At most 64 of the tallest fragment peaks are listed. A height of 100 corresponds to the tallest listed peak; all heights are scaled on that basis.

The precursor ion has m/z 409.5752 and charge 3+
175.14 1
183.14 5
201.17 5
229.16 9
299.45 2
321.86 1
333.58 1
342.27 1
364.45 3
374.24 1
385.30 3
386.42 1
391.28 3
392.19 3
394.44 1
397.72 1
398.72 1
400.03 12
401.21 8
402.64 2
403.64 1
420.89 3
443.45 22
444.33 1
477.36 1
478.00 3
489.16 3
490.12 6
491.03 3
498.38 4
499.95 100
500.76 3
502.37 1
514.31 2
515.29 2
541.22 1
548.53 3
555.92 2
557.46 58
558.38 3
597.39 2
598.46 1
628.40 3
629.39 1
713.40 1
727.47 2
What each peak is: [(400.03, "y7++"), (443.45, "y8++"), (499.95, "y9++"), (557.46, "y10++"), (229.16, "b2")]
Candidate: LDISGVKLPER (99%)
Modified residues: none
Formula: C54H95N15O17
Calculated monoisotopic mass: 1225.7030 Da
Precursor mass error: +0.6 ppm
Matched intensity: 68%

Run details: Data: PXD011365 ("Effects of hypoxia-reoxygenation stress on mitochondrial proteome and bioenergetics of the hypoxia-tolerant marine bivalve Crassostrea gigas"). Derived from Magallana gigas. Conditions of this sample: material: gill mitochondria; extract: phosphoprotein-enriched mitochondrial proteins. Proteolysis was carried out with trypsin. Ions fragmented via CID. Fragment masses are of low resolution, good to about 0.5 m/z.